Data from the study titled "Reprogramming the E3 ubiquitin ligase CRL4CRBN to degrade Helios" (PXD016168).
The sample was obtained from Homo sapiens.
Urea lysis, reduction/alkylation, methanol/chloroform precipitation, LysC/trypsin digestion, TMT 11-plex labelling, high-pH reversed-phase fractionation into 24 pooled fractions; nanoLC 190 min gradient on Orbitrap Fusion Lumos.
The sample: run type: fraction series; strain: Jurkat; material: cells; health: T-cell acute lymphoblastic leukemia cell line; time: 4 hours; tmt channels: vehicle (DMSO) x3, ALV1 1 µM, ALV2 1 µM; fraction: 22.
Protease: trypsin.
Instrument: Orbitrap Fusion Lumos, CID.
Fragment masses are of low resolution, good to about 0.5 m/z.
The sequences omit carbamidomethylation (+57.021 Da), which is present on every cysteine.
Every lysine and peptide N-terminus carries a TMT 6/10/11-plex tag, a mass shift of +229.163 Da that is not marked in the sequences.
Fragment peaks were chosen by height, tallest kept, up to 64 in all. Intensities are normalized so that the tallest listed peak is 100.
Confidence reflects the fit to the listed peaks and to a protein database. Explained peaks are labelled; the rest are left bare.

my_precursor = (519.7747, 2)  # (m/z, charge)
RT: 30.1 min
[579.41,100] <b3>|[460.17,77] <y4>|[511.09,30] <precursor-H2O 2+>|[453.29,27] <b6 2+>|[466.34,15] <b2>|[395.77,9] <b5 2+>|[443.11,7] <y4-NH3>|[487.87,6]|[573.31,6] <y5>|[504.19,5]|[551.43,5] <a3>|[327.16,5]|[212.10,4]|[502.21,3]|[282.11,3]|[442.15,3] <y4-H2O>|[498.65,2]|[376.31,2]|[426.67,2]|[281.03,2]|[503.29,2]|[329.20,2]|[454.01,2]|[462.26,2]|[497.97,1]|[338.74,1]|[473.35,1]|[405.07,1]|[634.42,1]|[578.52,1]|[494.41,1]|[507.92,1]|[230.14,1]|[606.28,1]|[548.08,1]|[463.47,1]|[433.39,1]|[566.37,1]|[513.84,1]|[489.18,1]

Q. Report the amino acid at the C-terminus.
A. D (aspartate).

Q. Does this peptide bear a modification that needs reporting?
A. None to report.

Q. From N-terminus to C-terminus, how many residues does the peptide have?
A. 7 residues.

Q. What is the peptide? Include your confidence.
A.
* VHIPNDD - near certain, 99%

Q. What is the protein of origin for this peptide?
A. Histone-binding protein RBBP7 (RBBP7, Q16576), residues 83 to 89.